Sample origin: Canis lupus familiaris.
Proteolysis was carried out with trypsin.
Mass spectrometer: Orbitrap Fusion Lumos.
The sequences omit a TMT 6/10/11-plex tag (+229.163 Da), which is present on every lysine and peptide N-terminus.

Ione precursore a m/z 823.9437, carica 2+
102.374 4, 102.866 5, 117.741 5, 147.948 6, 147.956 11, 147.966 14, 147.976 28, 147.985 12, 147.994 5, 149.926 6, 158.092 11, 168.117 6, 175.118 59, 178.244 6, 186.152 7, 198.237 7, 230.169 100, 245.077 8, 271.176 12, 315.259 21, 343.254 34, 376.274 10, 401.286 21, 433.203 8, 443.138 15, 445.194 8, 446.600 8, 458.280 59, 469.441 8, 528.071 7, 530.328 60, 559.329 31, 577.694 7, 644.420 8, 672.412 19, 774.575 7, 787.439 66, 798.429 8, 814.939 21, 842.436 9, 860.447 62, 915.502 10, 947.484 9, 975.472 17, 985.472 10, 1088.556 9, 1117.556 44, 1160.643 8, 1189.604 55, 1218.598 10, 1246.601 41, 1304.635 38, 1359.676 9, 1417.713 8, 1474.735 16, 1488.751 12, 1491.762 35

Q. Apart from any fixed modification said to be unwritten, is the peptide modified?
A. No, none.

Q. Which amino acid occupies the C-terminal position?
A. Arginine [R].

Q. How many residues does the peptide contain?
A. Number of residues: 12.

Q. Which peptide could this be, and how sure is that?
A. LDTIDQSDELIR
How sure: 99%

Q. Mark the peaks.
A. 158.092 = y(1)-NH3, 175.118 = y(1), 230.169 = whole tag, 245.077 = DE internal, 271.176 = y(2)-NH3, 315.259 = a(1), 343.254 = b(1), 401.286 = y(3), 445.194 = DTID internal, 458.280 = b(2), 530.328 = y(4), 559.329 = b(3), 644.420 = a(4), 672.412 = b(4), 787.439 = b(5), 814.939 = precursor-H2O^2+, 842.436 = y(7)-H2O, 860.447 = y(7), 915.502 = b(6), 975.472 = y(8), 1088.556 = y(9), 1117.556 = b(8), 1189.604 = y(10), 1218.598 = a(9), 1246.601 = b(9), 1304.635 = y(11), 1359.676 = b(10)